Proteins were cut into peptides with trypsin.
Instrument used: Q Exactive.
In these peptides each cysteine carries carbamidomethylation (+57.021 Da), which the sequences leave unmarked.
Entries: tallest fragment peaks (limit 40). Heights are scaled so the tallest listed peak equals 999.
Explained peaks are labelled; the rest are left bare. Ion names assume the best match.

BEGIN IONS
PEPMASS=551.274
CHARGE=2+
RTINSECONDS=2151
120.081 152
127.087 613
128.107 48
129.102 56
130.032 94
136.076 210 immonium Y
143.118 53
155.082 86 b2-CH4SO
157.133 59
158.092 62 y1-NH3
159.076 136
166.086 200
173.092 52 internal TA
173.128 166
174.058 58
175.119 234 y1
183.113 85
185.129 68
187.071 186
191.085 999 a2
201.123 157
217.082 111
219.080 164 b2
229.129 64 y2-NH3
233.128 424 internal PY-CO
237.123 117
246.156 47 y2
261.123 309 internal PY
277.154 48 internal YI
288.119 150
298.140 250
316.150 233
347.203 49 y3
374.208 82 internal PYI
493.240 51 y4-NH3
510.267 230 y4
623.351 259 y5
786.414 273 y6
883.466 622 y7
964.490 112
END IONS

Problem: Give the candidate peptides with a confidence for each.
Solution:
#1 M[Oxidation]APYIYTAR	firm

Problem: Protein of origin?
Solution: Small ribosomal subunit protein uS2 (rpsB, Q31K59), residues 27 to 35 (other genes whose proteins hold it: 1).

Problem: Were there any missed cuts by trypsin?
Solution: It has none.